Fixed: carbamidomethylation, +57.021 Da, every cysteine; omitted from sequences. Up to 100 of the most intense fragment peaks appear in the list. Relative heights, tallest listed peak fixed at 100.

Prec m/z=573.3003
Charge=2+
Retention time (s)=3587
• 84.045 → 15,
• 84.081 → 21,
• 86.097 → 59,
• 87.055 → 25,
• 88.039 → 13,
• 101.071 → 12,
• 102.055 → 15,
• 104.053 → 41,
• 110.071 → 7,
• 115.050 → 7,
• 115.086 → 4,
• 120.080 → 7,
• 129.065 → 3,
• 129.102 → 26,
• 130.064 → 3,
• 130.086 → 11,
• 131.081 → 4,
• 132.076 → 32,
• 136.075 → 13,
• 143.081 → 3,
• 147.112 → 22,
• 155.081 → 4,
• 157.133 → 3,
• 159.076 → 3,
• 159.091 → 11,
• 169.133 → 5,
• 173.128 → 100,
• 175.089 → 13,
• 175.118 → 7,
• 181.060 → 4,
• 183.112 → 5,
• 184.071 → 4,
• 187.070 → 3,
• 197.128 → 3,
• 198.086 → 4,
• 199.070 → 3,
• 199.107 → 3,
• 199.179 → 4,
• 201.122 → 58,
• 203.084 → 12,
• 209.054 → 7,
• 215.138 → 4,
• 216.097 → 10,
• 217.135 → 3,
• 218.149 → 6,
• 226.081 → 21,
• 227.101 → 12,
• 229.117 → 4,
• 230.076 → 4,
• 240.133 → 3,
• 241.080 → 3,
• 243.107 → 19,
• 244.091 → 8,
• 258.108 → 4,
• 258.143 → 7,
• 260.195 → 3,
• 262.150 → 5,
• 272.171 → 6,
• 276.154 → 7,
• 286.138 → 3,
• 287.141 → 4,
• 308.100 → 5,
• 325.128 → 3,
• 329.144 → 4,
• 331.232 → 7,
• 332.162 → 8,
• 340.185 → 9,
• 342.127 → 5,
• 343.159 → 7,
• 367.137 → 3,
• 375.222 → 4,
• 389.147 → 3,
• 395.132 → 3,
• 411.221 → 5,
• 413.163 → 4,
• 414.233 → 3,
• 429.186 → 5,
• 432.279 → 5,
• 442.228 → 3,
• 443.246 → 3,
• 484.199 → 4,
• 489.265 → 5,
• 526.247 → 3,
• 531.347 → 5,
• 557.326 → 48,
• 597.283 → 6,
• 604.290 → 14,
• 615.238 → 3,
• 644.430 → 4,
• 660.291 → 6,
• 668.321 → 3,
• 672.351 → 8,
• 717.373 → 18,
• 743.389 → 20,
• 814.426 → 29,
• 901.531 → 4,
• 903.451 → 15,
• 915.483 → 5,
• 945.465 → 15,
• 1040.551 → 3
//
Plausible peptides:
* SLMAADPEIAK (confidence 90%)
Modified residues: none
Elemental formula: C49H84N12O17S
Calculated monoisotopic mass: 1144.5798 Da
Share of listed intensity explained: 59%
Backbone bonds with an ion: 8 of 10
From protein: Plakophilin 1 (PKP1, A0A671YI06)
Observed mass: 1144.586 Da
Peak annotations: {"a2": 173.128, "immonium L/I": 86.097, "b2": 201.122, "y5": 557.326, "immonium M": 104.053, "y8": 814.426, "y1-H2O": 129.102, "y1": 147.112, "immonium K-NH3": 84.081, "y7": 743.389, "y9": 945.465, "immonium E": 102.055, "immonium E-H2O": 84.045, "int(MA-CO)": 175.089, "immonium D": 88.039, "int(PE)": 227.101, "int(MA)": 203.084, "y1-NH3": 130.086, "int(PEI)": 340.185, "b3": 332.162, "y6": 672.351, "y3": 331.232, "y2": 218.149, "b2-H2O": 183.112, "int(DPE)": 342.127, "int(PEIA)": 411.221, "int(AA-CO)": 115.086, "int(ADPE)": 413.163, "int(AAD)": 258.108, "int(AD-CO)": 159.076, "int(MAAD)": 389.147, "int(AA)": 143.081, "y4-NH3": 443.246, "int(PE-CO)": 199.107, "int(AD)": 187.070}
Probable co-eluting peptide: NQWIDNVEK/2 at m/z 573.28, with b2 243.107, y2 276.154, y3 375.222, b3 429.186, y4 489.265, y5 604.290, y6 717.373, y7 903.451

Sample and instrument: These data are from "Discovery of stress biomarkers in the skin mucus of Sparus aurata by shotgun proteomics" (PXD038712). Species sampled: Sparus aurata. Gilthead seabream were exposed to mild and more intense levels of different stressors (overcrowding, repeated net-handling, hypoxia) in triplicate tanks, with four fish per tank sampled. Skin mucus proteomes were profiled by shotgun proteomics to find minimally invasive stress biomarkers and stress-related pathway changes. Sample details: material: skin mucus; treatment: repeated net-handling. Enzyme used for proteolysis: trypsin. Instrument of acquisition: Q Exactive.